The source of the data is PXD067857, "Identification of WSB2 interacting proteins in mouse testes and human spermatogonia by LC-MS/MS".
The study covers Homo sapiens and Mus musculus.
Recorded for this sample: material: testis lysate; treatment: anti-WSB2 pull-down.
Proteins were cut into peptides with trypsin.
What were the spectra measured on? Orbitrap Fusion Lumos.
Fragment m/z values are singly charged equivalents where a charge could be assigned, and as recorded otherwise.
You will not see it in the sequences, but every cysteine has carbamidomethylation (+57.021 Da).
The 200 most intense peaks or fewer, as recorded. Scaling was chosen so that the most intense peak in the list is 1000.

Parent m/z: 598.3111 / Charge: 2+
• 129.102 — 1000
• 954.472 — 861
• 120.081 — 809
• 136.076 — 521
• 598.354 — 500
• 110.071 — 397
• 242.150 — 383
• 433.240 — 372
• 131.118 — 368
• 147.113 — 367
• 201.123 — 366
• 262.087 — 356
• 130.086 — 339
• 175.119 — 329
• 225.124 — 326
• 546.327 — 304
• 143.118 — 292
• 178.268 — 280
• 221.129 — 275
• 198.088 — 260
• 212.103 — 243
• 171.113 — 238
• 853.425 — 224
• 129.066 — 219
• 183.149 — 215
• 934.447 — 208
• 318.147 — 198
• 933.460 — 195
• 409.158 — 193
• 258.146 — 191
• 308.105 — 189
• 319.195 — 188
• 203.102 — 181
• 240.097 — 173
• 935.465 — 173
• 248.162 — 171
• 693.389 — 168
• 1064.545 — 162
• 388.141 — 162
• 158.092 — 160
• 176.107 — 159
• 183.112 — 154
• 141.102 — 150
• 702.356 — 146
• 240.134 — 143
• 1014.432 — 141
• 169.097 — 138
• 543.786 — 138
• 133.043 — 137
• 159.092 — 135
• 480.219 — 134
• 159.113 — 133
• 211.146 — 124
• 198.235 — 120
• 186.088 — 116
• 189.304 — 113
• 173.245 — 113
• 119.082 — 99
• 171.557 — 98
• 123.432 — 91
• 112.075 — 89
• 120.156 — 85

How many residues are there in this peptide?
10 amino acid residues.

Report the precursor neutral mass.
Multiplying (m/z − 1.00728) by 2 gives a neutral mass of 1194.608 Da.

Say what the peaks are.
y1 147.113; y2 248.162; y3 319.195; y4 433.240; y5 546.327; y6 693.389; y7 853.425; y8 954.472; b2 242.150; y1-H2O 129.102; y1-NH3 130.086; b2-NH3 225.124; imm F 120.081; imm C(cam) 133.043

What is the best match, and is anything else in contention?
1) LQTCFINATK - very high, 99%

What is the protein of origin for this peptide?
IQ calmodulin-binding motif-containing protein 1 (Iqcb1, Q8BP00, Mus musculus), residues 122 to 131.

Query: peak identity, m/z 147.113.
m/z 147.113 corresponds to y1, i.e. the last residue (K), charge 1+.

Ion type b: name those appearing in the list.
b2.

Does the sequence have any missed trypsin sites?
No.